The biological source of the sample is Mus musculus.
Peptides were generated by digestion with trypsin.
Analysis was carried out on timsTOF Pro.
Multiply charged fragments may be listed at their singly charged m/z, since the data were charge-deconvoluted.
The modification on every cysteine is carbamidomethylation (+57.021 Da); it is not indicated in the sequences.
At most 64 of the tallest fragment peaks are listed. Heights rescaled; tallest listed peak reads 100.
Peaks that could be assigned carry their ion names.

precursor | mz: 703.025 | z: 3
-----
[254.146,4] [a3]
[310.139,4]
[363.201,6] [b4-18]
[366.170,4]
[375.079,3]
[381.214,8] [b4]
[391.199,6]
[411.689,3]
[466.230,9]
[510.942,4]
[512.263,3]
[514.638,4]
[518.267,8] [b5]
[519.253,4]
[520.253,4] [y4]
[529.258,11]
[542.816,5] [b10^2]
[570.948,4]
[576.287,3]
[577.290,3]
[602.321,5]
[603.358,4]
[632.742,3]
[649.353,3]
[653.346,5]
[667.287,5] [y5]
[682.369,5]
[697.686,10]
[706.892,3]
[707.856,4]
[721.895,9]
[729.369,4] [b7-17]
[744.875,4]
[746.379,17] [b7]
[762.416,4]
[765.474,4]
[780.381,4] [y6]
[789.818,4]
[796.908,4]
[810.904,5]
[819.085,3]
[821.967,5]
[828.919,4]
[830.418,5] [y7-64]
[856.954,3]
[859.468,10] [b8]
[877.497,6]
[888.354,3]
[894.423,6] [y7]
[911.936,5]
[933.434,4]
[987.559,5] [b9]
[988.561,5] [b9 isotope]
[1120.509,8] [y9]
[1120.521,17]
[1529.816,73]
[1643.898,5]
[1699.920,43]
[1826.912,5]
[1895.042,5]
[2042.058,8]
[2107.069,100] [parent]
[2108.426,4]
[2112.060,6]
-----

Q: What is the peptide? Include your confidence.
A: (pyro)-QGIVHLDLKPENIM(ox)CVNK (99%)

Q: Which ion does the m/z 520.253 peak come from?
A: That's y4 at m/z 520.253, in other words the last 4 residues (CVNK), charge 1+.